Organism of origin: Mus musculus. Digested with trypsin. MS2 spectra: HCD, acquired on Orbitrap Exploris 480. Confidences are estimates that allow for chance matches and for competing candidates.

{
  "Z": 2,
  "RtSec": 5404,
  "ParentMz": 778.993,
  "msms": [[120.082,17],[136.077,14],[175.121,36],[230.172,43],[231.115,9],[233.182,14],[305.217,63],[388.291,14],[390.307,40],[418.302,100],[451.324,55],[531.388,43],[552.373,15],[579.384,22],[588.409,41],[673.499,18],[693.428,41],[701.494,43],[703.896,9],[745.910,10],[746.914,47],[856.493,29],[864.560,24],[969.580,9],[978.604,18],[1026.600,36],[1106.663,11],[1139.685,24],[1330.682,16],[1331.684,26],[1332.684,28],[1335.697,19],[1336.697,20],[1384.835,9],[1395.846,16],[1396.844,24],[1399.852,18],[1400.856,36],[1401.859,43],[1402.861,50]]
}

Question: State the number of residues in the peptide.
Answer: Residue count: 8.

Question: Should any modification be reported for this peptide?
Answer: Yes. Mods: a TMTpro tag on the N-terminus and a TMTpro tag on K8.

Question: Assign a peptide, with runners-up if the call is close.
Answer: [TMTpro]-LIGLYNQK[TMTpro] [99%]

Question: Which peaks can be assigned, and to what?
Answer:
* 136.077 = Imm-Y
* 305.217 = whole tag
* 390.307 = a1
* 418.302 = b1
* 451.324 = y1
* 531.388 = b2
* 579.384 = y2
* 588.409 = b3
* 673.499 = a4
* 693.428 = y3
* 701.494 = b4
* 856.493 = y4
* 864.560 = b5
* 969.580 = y5
* 978.604 = b6
* 1026.600 = y6
* 1106.663 = b7
* 1139.685 = y7

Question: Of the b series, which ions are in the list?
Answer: b1, b2, b3, b4, b5, b6 and b7.

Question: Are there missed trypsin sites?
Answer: Zero.

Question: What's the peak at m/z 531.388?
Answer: Assignment for m/z 531.388: b2, i.e. the first 2 residues (LI), charge 1+.